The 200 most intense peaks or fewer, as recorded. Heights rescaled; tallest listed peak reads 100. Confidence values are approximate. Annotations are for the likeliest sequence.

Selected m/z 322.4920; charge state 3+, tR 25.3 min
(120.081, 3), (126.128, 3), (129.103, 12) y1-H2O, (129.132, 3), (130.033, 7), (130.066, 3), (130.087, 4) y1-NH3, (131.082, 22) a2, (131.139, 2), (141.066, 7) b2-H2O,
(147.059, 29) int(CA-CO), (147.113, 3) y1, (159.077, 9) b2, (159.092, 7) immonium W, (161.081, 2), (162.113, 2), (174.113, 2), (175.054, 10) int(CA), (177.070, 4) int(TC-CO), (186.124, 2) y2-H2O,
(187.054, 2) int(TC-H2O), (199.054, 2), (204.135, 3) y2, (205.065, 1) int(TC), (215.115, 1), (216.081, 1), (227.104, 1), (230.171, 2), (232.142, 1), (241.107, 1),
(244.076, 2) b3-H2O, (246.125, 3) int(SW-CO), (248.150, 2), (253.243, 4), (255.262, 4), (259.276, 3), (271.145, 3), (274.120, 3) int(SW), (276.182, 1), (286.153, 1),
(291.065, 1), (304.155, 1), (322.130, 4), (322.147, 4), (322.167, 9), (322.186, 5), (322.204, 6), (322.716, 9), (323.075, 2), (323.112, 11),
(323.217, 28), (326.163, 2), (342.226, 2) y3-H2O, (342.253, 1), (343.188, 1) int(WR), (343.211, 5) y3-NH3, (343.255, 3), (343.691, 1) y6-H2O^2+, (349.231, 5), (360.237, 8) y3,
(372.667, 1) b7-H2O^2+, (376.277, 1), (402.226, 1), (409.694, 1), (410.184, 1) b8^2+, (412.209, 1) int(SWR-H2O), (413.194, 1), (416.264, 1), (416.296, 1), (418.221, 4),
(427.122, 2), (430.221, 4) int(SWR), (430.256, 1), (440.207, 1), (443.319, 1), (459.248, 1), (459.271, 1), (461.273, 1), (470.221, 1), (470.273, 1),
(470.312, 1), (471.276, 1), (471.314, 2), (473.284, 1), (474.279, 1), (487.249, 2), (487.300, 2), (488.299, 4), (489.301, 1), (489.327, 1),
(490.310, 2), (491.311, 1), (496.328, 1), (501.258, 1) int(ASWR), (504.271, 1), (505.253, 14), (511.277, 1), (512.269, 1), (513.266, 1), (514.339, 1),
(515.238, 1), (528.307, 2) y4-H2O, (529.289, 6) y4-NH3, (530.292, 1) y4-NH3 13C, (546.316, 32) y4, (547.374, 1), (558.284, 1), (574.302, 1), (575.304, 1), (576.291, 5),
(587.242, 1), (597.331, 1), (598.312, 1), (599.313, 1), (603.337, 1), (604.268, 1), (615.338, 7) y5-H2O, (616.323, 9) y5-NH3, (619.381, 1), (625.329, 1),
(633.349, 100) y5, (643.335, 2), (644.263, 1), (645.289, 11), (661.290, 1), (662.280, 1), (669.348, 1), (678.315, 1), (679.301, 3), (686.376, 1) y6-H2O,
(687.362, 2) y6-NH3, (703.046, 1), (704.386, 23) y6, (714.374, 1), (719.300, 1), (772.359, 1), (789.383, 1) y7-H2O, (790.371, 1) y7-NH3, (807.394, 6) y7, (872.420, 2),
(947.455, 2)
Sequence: GTCASWRGK (99%)
Mods: none; Monoisotopic mass: 964.4549 Da; Intensity explained: 60%; Bonds covered: 7 of 8; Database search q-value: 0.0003; Protein's organism: Homo sapiens

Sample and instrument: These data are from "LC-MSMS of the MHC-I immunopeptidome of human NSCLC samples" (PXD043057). organism=Homo sapiens. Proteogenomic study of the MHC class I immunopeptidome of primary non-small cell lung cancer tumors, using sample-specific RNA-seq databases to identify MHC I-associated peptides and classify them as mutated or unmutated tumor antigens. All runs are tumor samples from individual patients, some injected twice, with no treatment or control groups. The sample: material: lung tumor tissue; clinical group: non-small cell lung carcinoma; extract: MHC class I immunoprecipitation (W6/32), eluted peptides. No protease step here; the peptides were measured undigested. Source instrument: orbitrap.